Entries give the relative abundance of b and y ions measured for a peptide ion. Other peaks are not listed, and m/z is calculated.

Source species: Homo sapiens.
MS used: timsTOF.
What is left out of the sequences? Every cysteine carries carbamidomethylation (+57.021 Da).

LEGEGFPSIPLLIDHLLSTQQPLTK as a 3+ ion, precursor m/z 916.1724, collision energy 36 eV
{1481.789, 15} = b14
{1366.762, 15} = b13
{1265.721, 12} = y11
{1253.678, 16} = b12
{1252.692, 21} = y23++
{1159.660, 23} = y21++
{1145.110, 25} = b21++
{1140.594, 12} = b11
{1131.149, 29} = y20++
{1128.662, 13} = y10
{1057.615, 71} = y19++
{1027.510, 17} = b10
{1015.578, 9} = y9
{1009.088, 24} = y18++
{966.527, 24} = b18++
{930.457, 14} = b9
{909.030, 34} = y16++
{902.494, 9} = y8
{866.469, 19} = b16++
{860.504, 9} = y15++
{817.373, 14} = b8
{730.341, 8} = b7
{714.414, 14} = y6
{633.288, 100} = b6
{486.219, 15} = b5
{458.297, 28} = y4
{429.198, 28} = b4
{300.155, 22} = b3
{243.134, 18} = b2

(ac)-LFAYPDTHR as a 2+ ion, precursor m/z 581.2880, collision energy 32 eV
{1006.474, 14} = y8
{859.406, 40} = y7
{788.369, 21} = y6
{634.324, 13} = b5
{625.305, 75} = y5
{537.271, 19} = b4
{528.253, 15} = y4
{413.226, 15} = y3
{374.207, 100} = b3
{303.170, 18} = b2

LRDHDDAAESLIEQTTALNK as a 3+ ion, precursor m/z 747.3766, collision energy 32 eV
{1465.692, 25} = b13
{1223.565, 69} = b11
{1217.674, 36} = y11
{1130.642, 32} = y10
{1110.481, 32} = b10
{1023.449, 54} = b9
{1017.557, 30} = y9
{990.487, 100} = b18++
{933.945, 86} = b17++
{904.473, 60} = y8
{894.406, 46} = b8
{847.903, 35} = b15++
{823.369, 33} = b7
{775.431, 53} = y7
{752.332, 70} = b6
{733.350, 86} = b13++
{668.828, 47} = b12++
{647.372, 41} = y6
{612.286, 86} = b11++
{555.744, 55} = b10++
{512.228, 78} = b9++
{509.282, 76} = y9++
{445.277, 60} = y4
{385.219, 77} = b3
{374.240, 40} = y3

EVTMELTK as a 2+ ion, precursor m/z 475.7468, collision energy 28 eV
{804.381, 8} = b7
{722.375, 100} = y6
{703.333, 12} = b6
{621.328, 43} = y5
{590.249, 10} = b5
{461.206, 3} = b4
{330.166, 19} = b3
{229.118, 12} = b2

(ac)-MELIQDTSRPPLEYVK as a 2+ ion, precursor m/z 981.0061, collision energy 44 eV
{1432.743, 39} = y12
{1116.535, 19} = b9
{1088.610, 34} = y9
{845.477, 85} = y7
{538.287, 54} = y4
{529.269, 45} = b4
{416.185, 100} = b3
{409.245, 26} = y3

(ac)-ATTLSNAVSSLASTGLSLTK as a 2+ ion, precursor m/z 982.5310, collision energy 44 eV
{1535.828, 35} = y16
{1448.796, 39} = y15
{1334.753, 28} = y14
{1263.715, 94} = y13
{1164.647, 54} = y12
{1158.600, 39} = b12
{1077.615, 100} = y11
{990.583, 47} = y10
{887.447, 33} = b9
{877.499, 80} = y9
{806.462, 72} = y8
{800.415, 46} = b8
{719.430, 84} = y7
{701.346, 95} = b7
{630.309, 33} = b6
{618.382, 57} = y6
{516.266, 77} = b5
{448.277, 24} = y4
{429.234, 94} = b4
{361.245, 57} = y3
{316.150, 61} = b3
{248.160, 75} = y2

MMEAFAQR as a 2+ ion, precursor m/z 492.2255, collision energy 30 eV
{852.403, 66} = y7
{721.363, 100} = y6
{592.320, 98} = y5
{521.283, 31} = y4
{463.168, 12} = b4
{392.131, 22} = b3
{374.215, 45} = y3
{303.178, 16} = y2
{263.088, 8} = b2

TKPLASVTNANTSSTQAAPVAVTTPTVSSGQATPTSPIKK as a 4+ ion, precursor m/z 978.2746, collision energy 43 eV
{1464.270, 52} = y30++
{1313.208, 32} = y27++
{1285.675, 33} = b13
{1219.168, 57} = y25++
{1155.139, 48} = y24++
{1119.621, 54} = y23++
{1097.595, 20} = b11
{1084.102, 96} = y22++
{1035.576, 41} = y21++
{986.042, 100} = y20++
{942.562, 32} = y9
{872.447, 86} = b18++
{836.929, 57} = b17++
{697.424, 35} = b7
{511.324, 78} = b5

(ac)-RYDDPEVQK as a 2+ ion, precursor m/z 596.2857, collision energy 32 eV
{1045.458, 55} = b8
{993.452, 26} = y8
{917.400, 64} = b7
{818.332, 62} = b6
{600.335, 50} = y5
{592.236, 100} = b4
{477.209, 35} = b3
{374.240, 22} = y3
{275.171, 59} = y2

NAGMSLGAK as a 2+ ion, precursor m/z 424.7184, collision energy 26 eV
{734.387, 30} = y8
{702.324, 86} = b8
{663.349, 42} = y7
{574.265, 60} = b6
{461.181, 100} = b5
{388.255, 46} = y4
{275.171, 71} = y3

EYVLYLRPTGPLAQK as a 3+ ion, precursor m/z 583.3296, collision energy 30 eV
{811.467, 32} = y8
{809.969, 21} = y14++
{801.438, 29} = b14++
{737.409, 19} = b13++
{728.438, 29} = y13++
{678.904, 63} = y12++
{622.362, 21} = y11++
{613.367, 23} = y6
{556.345, 34} = y5
{540.830, 100} = y10++
{484.288, 27} = y9++
{392.182, 13} = b3
{293.113, 36} = b2
{278.676, 31} = y5++